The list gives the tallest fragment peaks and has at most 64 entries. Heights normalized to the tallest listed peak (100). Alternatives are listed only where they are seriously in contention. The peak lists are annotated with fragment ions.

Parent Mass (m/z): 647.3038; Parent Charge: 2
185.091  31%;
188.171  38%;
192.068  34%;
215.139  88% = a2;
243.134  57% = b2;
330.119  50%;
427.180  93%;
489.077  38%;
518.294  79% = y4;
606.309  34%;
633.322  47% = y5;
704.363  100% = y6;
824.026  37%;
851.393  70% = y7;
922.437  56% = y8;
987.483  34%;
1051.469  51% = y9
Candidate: ELEAM(+15.99)ADELTR (99%)
PTMs: oxidation on M5
Calculated monoisotopic mass: 1292.5918 Da
Precursor mass error: +0.9 ppm
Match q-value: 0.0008
Protein match: Spectrin beta chain, non-erythrocytic 5 (BV898_18576, A0A9X6NHU7)
Protein positions: 459-469
Taxon: Hypsibius exemplaris
Observed mass: 1292.593 Da
Order not shown by the fragments: E1-L2, E8-R11

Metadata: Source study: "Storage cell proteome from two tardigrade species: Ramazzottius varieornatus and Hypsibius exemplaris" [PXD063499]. Organisms in this study: Ramazzottius varieornatus and Hypsibius exemplaris. Sample conditions: material: storage cells; treatment: starved 48 h. The digesting enzyme was trypsin. MS instrument: Orbitrap Exploris 480 | fragmentation: HCD.